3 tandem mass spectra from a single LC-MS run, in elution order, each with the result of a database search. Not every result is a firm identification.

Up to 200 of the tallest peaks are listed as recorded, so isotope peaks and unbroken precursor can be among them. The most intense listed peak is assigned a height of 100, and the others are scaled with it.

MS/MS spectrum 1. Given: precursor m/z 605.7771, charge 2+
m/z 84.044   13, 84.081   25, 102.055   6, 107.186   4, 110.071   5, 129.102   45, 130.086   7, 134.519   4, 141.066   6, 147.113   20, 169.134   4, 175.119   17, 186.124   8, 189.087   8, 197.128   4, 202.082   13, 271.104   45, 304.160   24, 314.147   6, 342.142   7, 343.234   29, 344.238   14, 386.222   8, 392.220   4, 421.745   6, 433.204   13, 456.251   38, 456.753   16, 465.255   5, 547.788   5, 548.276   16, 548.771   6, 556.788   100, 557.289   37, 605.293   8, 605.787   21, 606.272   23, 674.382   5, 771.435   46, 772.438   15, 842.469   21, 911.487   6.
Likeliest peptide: SNS[Phospho]APKIEER
Reliability: secure, 98%
Bond coverage: 7 of 9
Observed mass: 1209.540 Da
Labelled peaks: 84.044 [immonium E-H2O] | 84.081 [immonium K-NH3] | 102.055 [immonium E] | 175.119 [y1] | 202.082 [b2] | 271.104 [b3-H3PO4] | 304.160 [y2] | 342.142 [b4-H3PO4] | 386.222 [y6 2+] | 433.204 [y3] | 456.251 [y8-H3PO4 2+] | 456.753 [y8-H3PO4 2+ isotope] | 556.788 [parent-H3PO4 2+] | 557.289 [parent-H3PO4 2+ isotope] | 674.382 [y5] | 771.435 [y6] | 772.438 [y6 isotope] | 842.469 [y7] | 911.487 [y8-H3PO4]

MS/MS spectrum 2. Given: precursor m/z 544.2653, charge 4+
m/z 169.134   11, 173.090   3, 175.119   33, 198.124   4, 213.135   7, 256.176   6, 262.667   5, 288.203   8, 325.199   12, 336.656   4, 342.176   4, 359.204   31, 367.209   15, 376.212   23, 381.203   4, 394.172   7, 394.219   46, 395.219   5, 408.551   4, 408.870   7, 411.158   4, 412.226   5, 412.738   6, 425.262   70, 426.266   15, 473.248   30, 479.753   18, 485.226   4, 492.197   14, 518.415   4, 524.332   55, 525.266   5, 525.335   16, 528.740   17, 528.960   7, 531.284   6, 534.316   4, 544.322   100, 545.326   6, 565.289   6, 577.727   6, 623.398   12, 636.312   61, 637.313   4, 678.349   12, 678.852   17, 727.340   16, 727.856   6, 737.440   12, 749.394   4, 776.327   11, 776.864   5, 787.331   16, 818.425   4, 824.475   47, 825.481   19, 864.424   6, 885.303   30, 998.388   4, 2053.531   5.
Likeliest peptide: RVS[Phospho]S[Phospho]PSSRHPVSNVVHIR
Reliability: uncertain, 55%
Lower-ranked matches: RVSS[Phospho]PSS[Phospho]RHPVSNVVHIR, outside chance, 10%; RVS[Phospho]SPSS[Phospho]RHPVSNVVHIR, outside chance, 10%; RVSS[Phospho]PS[Phospho]SRHPVSNVVHIR, outside chance, 10%
Observed mass: 2173.032 Da
Labelled peaks for the leading candidate: 175.119 [y1] | 213.135 [y3 2+] | 256.176 [b2] | 262.667 [y4 2+] | 288.203 [y2] | 325.199 [b3-H3PO4] | 412.738 [y7 2+] | 425.262 [y3] | 426.266 [y3 isotope] | 492.197 [b4-H3PO4] | 524.332 [y4] | 525.335 [y4 isotope] | 528.740 [b9-H3PO4 2+] | 528.960 [y14 3+] | 577.727 [b9 2+] | 623.398 [y5] | 727.340 [b13-H3PO4 2+] | 737.440 [y6] | 776.327 [b13 2+] | 776.864 [b14-H3PO4 2+] | 824.475 [y7] | 825.481 [y7 isotope]

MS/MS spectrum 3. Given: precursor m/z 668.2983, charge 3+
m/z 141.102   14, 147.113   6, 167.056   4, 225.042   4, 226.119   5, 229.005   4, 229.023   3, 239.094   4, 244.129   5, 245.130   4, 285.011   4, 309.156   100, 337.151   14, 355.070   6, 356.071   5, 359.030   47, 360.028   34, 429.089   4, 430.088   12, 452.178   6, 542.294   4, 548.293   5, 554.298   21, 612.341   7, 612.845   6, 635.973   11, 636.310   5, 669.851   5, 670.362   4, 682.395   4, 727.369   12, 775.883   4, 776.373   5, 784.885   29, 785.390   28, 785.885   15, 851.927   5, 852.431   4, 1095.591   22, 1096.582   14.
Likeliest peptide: [Gln->pyro-Glu]-QGS[Phospho]VDDDKPSTQKPFYK
Reliability: probable, 90%
Bond coverage: 7 of 16
Observed mass: 2001.873 Da
Labelled peaks: 147.113 [y1] | 337.151 [b4-H3PO4] | 452.178 [b5-H3PO4] | 542.294 [int PSTQK] | 548.293 [y9 2+] | 554.298 [y4] | 612.341 [y10 2+] | 612.845 [y10 2+ isotope] | 682.395 [y5] | 727.369 [y12 2+] | 775.883 [y13-H2O 2+] | 776.373 [y13-NH3 2+] | 784.885 [y13 2+] | 785.390 [y13 2+ isotope] | 785.885 [y13 2+ 2nd isotope] | 1095.591 [y9]

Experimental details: Species of origin: Caenorhabditis elegans. Young adult worms sonicated in PTS buffer; biotinylated proteins enriched on streptavidin agarose; reduced, alkylated, trypsin digested, detergent removed, C18 desalted. The sample: material: whole animals, neuronal proteins labelled by TurboID; genotype: pan-neuronal pkc-1(A160E) gain of function; pan-neuronal TurboID; time: young adult; extract: streptavidin-enriched proteins, phosphopeptides. Proteolysis: trypsin. Fragmentation: HCD; instrument: Q Exactive HF.